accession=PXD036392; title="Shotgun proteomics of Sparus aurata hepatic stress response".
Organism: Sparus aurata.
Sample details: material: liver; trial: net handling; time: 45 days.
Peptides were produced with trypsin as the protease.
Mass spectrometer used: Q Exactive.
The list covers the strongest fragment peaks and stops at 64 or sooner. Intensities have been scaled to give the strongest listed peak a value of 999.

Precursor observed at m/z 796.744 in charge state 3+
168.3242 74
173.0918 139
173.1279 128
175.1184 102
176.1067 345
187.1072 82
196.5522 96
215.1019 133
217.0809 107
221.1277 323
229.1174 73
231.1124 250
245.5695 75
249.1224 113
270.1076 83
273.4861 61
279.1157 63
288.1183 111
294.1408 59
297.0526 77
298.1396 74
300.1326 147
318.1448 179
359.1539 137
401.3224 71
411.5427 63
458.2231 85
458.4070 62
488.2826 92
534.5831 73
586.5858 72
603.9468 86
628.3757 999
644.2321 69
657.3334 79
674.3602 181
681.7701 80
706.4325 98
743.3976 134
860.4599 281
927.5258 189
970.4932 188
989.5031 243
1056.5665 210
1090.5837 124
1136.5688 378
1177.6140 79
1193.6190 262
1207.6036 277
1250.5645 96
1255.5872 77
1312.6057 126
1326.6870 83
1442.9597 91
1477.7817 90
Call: FTSLGYELNGIHEALDPVSAVR [90%]
Molecular formula: C107H166N28O34; Matched intensity: 43%; From protein: dipeptidase E (si:dkey-69o16.5, A0A671V2G5); Residues: 58-79; Species: Sparus aurata; Neutral mass: 2387.210 Da
Interpreted peaks: 175.1184 [y1]; 187.1072 [int VS]; 221.1277 [a2]; 229.1174 [int LD]; 231.1124 [b2-H2O]; 249.1224 [b2]; 318.1448 [b3-H2O]; 628.3757 [y6]; 743.3976 [y7]; 860.4599 [y16^2]; 927.5258 [y9]; 970.4932 [y18^2]; 1056.5665 [y10]; 1193.6190 [y11]; 1477.7817 [y14]